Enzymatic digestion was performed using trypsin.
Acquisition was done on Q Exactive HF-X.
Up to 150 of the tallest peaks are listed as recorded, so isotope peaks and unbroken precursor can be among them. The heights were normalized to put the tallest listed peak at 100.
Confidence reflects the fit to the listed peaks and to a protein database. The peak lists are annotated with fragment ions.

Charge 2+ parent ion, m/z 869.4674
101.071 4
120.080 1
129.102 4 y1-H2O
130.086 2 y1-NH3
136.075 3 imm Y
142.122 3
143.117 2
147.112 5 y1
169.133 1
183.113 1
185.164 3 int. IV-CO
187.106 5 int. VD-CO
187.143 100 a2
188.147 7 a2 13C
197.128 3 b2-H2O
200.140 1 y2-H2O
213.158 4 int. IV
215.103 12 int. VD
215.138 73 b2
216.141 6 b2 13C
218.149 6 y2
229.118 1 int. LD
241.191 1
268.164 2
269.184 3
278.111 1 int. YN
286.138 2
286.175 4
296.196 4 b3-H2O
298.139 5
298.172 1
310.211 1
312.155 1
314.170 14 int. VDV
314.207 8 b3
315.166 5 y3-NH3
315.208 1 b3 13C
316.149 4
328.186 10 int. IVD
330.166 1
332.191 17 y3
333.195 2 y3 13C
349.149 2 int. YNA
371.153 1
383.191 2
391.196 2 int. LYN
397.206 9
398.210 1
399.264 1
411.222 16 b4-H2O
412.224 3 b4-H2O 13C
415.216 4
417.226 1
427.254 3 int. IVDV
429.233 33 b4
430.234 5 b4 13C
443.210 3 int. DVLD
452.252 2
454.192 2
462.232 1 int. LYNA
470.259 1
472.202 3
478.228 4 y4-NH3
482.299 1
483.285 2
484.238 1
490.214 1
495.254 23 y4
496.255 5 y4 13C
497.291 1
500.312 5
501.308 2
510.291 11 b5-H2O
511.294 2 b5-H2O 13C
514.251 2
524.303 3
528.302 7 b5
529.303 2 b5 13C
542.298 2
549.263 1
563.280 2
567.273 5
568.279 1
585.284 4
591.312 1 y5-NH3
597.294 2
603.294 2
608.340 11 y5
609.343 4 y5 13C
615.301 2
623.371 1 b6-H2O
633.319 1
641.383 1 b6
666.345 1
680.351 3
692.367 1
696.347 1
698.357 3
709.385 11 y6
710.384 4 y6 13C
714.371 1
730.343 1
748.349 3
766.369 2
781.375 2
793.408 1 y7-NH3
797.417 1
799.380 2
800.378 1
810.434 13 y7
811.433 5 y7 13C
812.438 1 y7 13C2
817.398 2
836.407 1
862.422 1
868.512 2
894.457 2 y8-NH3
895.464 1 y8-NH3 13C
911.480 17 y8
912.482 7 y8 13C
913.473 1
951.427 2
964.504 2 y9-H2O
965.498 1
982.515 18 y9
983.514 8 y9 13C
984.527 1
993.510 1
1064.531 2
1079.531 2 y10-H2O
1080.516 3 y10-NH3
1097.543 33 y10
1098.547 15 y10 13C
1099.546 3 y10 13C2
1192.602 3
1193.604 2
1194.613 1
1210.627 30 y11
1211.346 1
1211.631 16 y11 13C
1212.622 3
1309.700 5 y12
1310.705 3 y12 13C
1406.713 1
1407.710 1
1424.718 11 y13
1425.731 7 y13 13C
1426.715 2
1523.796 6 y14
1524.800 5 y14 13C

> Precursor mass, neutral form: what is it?
In daltons, 1736.920, from (m/z − 1.00728) × 2.

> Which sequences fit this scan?
#1 TIVDVLDATTTLYNAK, very high